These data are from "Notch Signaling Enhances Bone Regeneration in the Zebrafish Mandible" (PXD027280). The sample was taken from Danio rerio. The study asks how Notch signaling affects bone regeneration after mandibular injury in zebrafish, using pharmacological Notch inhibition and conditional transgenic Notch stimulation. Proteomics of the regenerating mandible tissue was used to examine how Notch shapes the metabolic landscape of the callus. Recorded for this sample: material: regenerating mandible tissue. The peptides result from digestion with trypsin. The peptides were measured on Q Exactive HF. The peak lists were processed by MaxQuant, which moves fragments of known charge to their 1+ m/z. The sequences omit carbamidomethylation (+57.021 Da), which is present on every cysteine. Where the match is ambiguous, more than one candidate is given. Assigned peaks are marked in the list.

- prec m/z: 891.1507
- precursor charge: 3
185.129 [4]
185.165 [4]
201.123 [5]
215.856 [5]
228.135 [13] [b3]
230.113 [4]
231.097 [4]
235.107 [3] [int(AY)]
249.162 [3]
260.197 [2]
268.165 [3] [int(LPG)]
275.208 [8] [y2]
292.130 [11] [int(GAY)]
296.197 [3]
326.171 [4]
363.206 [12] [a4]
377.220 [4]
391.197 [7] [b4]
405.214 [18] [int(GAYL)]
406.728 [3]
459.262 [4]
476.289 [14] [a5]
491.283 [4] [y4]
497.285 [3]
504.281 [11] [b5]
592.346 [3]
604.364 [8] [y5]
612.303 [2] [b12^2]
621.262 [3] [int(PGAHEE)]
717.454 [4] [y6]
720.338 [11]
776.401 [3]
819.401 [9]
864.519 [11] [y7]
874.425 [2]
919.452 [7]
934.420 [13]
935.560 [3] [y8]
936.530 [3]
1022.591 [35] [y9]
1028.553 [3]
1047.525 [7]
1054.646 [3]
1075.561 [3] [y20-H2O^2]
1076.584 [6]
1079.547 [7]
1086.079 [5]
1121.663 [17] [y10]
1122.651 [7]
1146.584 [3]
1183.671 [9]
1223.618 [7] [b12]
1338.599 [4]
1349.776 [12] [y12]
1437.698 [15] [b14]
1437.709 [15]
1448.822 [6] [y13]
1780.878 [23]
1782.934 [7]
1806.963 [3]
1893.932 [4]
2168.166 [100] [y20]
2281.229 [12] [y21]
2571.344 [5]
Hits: {"VGAYLPGAHEEVVDIVSAFILTDKK": "very high, 99%"}
PTMs: none
Molecular formula: C123H195N29O37
Error: +1.3 ppm
Share of listed intensity explained: 62%
Backbone bonds with an ion: 14 of 24
From protein: Major vault protein (mvp, Q6P3L0)
Protein positions: 205-229
Species: Danio rerio
Precursor neutral mass: 2670.430 Da
Residues whose order the peaks leave open: V1-A3, P6-V12, T22-D23